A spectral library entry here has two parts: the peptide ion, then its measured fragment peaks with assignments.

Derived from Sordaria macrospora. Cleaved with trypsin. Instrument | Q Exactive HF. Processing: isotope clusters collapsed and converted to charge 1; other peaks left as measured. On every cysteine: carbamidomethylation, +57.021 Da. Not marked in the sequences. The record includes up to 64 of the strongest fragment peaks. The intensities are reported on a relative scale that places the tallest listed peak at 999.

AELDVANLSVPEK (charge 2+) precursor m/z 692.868
102.055	64 imm(E)
110.072	54
120.081	48
129.103	198 y1-H2O
130.086	47 y1-NH3
136.076	70
147.113	128 y1
155.082	81
171.113	43 internal VA
173.092	305 a2
173.128	71
175.119	48
182.082	32
183.113	32
185.165	33
186.088	28 internal AN
186.124	29
187.108	33 internal SV
197.129	31 internal VP
199.108	56 internal PE-CO
201.087	546 b2
201.120	84
215.103	26 internal DV
215.139	60
225.124	27
227.103	142 internal PE
228.135	32 internal NL
229.118	84 internal LD
255.134	31
258.146	41 y2-H2O
271.104	47
276.153	42 y2
286.140	46 internal DVA
297.157	28
299.171	35 internal ANL
300.155	32
314.172	65 b3
328.188	50 y6-NH3++
340.151	47 internal ELD-H2O
355.198	26 y3-H2O
358.162	46 internal ELD
368.196	30
373.209	999 y3
384.189	31
399.226	26 internal LDVA
411.188	30 b4-H2O
415.183	32
429.198	144 b4
467.264	36
472.278	116 y4
510.256	28 b5-H2O
513.265	27
528.275	36
559.311	126 y5
610.281	101
672.396	59 y6
681.359	40
786.439	136 y7
845.448	27
857.474	289 y8
956.542	103 y9
1071.569	163 y10
1184.646	74 y11
1385.776	126
Confidence: 99%

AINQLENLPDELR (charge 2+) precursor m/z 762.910
110.072	86
120.081	226
129.103	373
130.087	94
132.077	154
136.076	497
147.113	191
157.134	369 a2
159.092	78
169.098	79
175.120	354 y1
185.129	244 b2
185.165	147
187.144	392
197.129	96
201.124	144
207.113	495
210.026	423
212.041	89
215.139	195
216.135	160
226.083	243
229.117	113
235.108	196
243.110	471
243.135	112
244.092	245
279.135	258
288.203	185 y2
299.172	147 b3
312.155	85
315.203	89
316.199	110
339.168	81
353.182	148 internal QLE-H2O
356.194	136 internal INQ
371.191	134 internal QLE
407.156	150
417.247	213 y3
427.232	183 b4
476.266	120
548.289	95
629.326	999 y5
662.318	110
685.341	86
713.351	81
722.390	85
742.412	261 y6
841.428	171
856.455	494 y7
891.427	108
954.504	74
967.479	110 y8-H2O
968.480	113 y8-NH3
985.497	570 y8
987.536	117
989.540	232
1025.495	510
1040.564	360
1098.583	487 y9
1217.549	91
1226.639	123 y10
1373.655	572
1677.848	194
Confidence: 99%

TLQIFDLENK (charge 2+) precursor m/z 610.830
86.097	322 imm(L/I)
101.072	293 imm(Q)
110.072	44
120.081	225 imm(F)
129.103	150 y1-H2O
130.087	40 y1-NH3
136.076	275
147.113	79 y1
158.039	54
159.092	65
169.134	37
171.113	76
173.129	41
175.119	111
186.034	591
187.144	999 a2
197.129	76 b2-H2O
199.108	69
201.124	47
214.155	94 internal LQ-CO
215.139	244 b2
226.119	49
233.165	47
242.150	98 internal LQ
244.130	44 y2-NH3
249.160	258
261.157	245 y2
263.103	81 internal FD
277.155	218
299.117	331
341.218	46
343.198	156 b3
355.070	148
372.186	102 y3-H2O
376.187	104 internal IFD
384.207	45
390.198	71 y3
411.135	56
412.201	80
483.156	116
486.240	37
487.220	98
503.284	126 y4
505.228	38 internal FDLE
549.315	54
563.294	125
618.310	155 y5
678.324	117
686.374	53
728.357	35
765.378	303 y6
800.417	54
809.362	207
871.455	54
878.464	169 y7
922.448	175
988.511	223 y8-H2O
989.496	133 y8-NH3
1006.522	104 y8
1035.527	57
1057.533	78
1144.566	69
1241.610	49
1241.621	249
Confidence: 99%

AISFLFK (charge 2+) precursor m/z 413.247
70.066	24
72.081	31
84.081	41 imm(K-NH3)
86.097	750 imm(L/I)
120.081	63 imm(F)
129.103	84 y1-H2O
130.087	42 y1-NH3
136.075	23
147.113	135 y1
157.134	999 a2
185.129	154 b2
199.181	12
207.113	78 internal SF-CO
233.165	34 internal FL-CO
235.083	12
235.108	220 internal SF
261.159	32 internal FL
276.171	44 y2-H2O
294.181	325 y2
315.204	10
330.180	12 internal ISF-H2O
348.192	238 internal ISF
407.266	106 y3
554.333	30 y4
641.367	378 y5
Confidence: 99%

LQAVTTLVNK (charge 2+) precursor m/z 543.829
84.045	62 imm(Q-NH3)
84.082	90 imm(K-NH3)
86.097	999 imm(L/I)
87.056	54 imm(N)
88.040	69
102.055	61
110.072	159
120.081	108
129.103	196 y1-H2O
130.087	104 y1-NH3
131.118	256
136.076	114
143.118	85 internal AV-CO
147.113	219 y1
157.134	280
159.077	48
166.062	46
171.113	109 internal AV
173.129	67 internal VT-CO
175.120	141
183.150	72
184.072	55
185.129	145
185.165	62 internal LV-CO
187.108	105
201.124	89 internal VT
202.083	65
208.097	50
211.145	57
213.051	61
213.087	49
213.160	40 internal LV
218.151	54
225.123	133 b2-NH3
229.118	47
230.078	207
242.150	332 b2
260.197	55
261.156	126 y2
272.172	65
294.180	47
298.174	59
313.188	137 b3
331.125	51
340.187	66
355.195	40
360.228	66 y3
418.267	55
420.752	64
468.284	52
486.293	56
516.289	68
547.307	51
574.359	44 y5
629.373	69
658.391	50
660.398	41
675.405	108 y6
757.448	406 y7-NH3
774.477	79 y7
845.512	269 y8
858.499	47
901.387	41
955.555	103 y9-H2O
Confidence: 99%

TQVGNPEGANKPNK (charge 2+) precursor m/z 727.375
119.082	202
129.102	57 y1-H2O
186.088	32 internal AN
195.077	134
202.119	40 a2
212.103	107 b2-H2O
226.119	42
227.103	33 internal PE
230.114	999 b2
243.145	50 y2-H2O
261.156	37 y2
271.141	64 internal VGN
282.108	41
311.172	24 b3-H2O
329.182	176 b3
340.198	26 y3-H2O
353.183	28
354.178	30
355.162	38 internal PEGA
358.209	257 y3
368.194	24 b4-H2O
371.205	24 internal GANK
381.177	24
386.206	47 b4
424.183	27
438.201	52
452.180	30
455.225	31
465.208	30
469.199	40
482.234	30 b5-H2O
483.221	69 b5-NH3
486.305	64 y4
500.247	64 b5
534.774	27 y10++
580.273	36 b6-NH3
597.300	250 b6
600.341	30 y5
604.302	27 y12-NH3++
605.459	27
612.820	92 y12++
616.189	32
626.684	31
630.756	38
641.143	27
659.280	29
663.143	27
671.381	26 y6
691.352	34
694.585	28
718.858	27 precursor-NH3++
826.398	27
857.448	40 y8
936.486	28 y9-H2O
937.487	47
954.502	966 y9
1051.510	29 y10-NH3
1068.543	69 y10
1069.531	28
1108.537	53 y11-NH3
1125.565	394 y11
1207.600	50 y12-NH3
1224.633	250 y12
1453.743	257 precursor
Confidence: 99%